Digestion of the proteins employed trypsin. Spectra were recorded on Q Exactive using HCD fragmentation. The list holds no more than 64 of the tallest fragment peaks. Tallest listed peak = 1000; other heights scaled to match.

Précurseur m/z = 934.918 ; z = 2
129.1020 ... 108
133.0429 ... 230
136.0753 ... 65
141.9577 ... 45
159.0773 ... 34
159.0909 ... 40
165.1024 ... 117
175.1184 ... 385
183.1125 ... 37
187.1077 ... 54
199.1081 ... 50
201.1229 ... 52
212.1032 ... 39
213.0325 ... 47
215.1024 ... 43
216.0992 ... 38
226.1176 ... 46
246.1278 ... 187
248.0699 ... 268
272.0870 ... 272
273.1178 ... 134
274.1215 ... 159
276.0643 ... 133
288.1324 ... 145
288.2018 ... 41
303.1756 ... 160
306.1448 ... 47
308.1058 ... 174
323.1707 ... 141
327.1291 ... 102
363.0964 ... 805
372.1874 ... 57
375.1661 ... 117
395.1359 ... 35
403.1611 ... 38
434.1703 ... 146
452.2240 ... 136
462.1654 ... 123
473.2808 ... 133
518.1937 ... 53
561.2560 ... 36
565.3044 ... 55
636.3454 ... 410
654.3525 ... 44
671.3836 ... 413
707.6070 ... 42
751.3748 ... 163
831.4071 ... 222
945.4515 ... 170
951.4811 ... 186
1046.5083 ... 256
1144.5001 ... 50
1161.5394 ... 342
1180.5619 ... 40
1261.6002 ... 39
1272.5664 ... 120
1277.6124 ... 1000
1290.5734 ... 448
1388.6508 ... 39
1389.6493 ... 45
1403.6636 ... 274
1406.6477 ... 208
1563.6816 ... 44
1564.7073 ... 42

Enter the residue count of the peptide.
16 residues in total.

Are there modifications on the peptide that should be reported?
Yes. Reportable: carbamidomethylation on C4 and carbamidomethylation on C10.

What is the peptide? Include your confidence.
1. ASFC[Carbamidomethyl]LEDTNC[Carbamidomethyl]PTGLQR (prob. 99%)

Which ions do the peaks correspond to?
immonium C(cam) (133.0429), b_2 (159.0773), y_1 (175.1184), b_3-18 (288.1324), y_2 (303.1756), b_3 (306.1448), SFC[Carbamidomethyl] internal (395.1359), C[Carbamidomethyl]LE internal (403.1611), y_4 (473.2808), C[Carbamidomethyl]LED internal (518.1937), b_5-18 (561.2560), y_6-17 (654.3525), y_6 (671.3836), y_7 (831.4071), y_8 (945.4515), y_9 (1046.5083), y_10-17 (1144.5001), y_10 (1161.5394), y_11-18 (1272.5664), y_11 (1290.5734), y_12 (1403.6636), y_13 (1563.6816)

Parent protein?
Lysyl oxidase homolog 4 (LOXL4, Q96JB6), residues 639 to 654.